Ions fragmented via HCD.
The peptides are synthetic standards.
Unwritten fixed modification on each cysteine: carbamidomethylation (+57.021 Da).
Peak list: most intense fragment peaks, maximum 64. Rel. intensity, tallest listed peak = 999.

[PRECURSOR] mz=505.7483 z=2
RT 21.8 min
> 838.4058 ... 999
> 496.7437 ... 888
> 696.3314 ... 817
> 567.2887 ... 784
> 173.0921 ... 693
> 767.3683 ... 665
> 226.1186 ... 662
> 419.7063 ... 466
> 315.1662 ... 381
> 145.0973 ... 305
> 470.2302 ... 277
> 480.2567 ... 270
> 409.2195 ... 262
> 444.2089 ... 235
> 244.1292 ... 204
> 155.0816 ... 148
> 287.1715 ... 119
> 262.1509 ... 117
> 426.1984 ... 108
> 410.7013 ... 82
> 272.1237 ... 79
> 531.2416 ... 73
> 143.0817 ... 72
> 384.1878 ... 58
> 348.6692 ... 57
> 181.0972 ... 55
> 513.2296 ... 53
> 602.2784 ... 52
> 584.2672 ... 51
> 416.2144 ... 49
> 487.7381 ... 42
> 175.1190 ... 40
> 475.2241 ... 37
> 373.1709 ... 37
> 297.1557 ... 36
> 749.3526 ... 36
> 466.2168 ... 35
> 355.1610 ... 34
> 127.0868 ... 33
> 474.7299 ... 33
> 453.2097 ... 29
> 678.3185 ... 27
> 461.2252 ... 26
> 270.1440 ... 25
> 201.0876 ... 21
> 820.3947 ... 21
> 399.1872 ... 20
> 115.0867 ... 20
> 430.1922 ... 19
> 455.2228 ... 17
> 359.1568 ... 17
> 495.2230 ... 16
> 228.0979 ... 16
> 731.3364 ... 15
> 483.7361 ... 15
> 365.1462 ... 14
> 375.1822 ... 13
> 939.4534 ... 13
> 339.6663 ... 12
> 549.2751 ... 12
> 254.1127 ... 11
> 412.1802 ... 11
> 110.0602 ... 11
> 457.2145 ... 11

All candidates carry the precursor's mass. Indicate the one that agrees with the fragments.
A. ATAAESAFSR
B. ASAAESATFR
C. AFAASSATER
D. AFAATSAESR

Candidate A: ATAAESAFSR. b and y ions that find a matching peak: 20 for A, 4 for B, 3 for C and 6 for D.

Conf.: 0.99
Fragment ions: 175.1190 (y1), 262.1509 (y2), 409.2195 (y3), 480.2567 (y4), 567.2887 (y5), 696.3314 (y6), 348.6692 (y6 2+), 767.3683 (y7), 384.1878 (y7 2+), 838.4058 (y8), 419.7063 (y8 2+), 939.4534 (y9), 470.2302 (y9 2+), 173.0921 (b2), 244.1292 (b3), 315.1662 (b4), 444.2089 (b5), 531.2416 (b6), 602.2784 (b7), 749.3526 (b8), 549.2751 (y5-H2O), 678.3185 (y6-H2O), 339.6663 (y6-H2O 2+), 375.1822 (y7-H2O 2+), 820.3947 (y8-H2O), 410.7013 (y8-H2O 2+), 461.2252 (y9-H2O 2+), 155.0816 (b2-H2O), 226.1186 (b3-H2O), 297.1557 (b4-H2O), 426.1984 (b5-H2O), 513.2296 (b6-H2O), 584.2672 (b7-H2O), 731.3364 (b8-H2O), 145.0973 (a2), 287.1715 (a4), 416.2144 (a5), 496.7437 (precursor-H2O 2+), 115.0867 (int AA-CO), 143.0817 (int AA), 201.0876 (int AE), 254.1127 (int AAE-H2O), 272.1237 (int AAE), 359.1568 (int AAES), 373.1709 (int TAAE)